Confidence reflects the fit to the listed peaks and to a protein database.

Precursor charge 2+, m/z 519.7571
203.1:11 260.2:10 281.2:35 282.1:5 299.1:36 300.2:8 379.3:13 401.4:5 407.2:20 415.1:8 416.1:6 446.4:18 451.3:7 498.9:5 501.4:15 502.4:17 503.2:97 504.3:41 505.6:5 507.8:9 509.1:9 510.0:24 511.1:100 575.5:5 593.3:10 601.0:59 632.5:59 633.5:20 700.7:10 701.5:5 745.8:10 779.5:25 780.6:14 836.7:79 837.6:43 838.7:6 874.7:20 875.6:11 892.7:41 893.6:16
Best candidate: DSGFWWLK (firm)
Molecular formula: C52H67N11O12 | Error: +2.5 ppm | Matched intensity: 49% | Bonds covered: 4 of 7 | Order not fixed by the main ion series: D1-S2, G3-F4, W6-L7
Fragment annotation: 203.1 is b2, 260.2 is b3 or y2, 407.2 is b4, 446.4 is y3, 511.1 is prec-H2O^2, 575.5 is b5-H2O, 593.3 is b5, 632.5 is y4, 633.5 is y4 13C, 779.5 is y5 or b6, 836.7 is y6, 837.6 is y6 13C, 892.7 is b7, 893.6 is b7 13C

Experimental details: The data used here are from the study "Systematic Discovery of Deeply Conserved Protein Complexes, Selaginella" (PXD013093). Material from Selaginella moellendorffii was analysed. Sample conditions: run type: fraction series; material: green tissue; extract: native protein extract, size exclusion chromatography; fraction: SEC fraction 20. Proteins were digested with trypsin. Measurements were performed with Orbitrap Fusion Lumos as the instrument. Fragment m/z values are accurate only to about 0.5.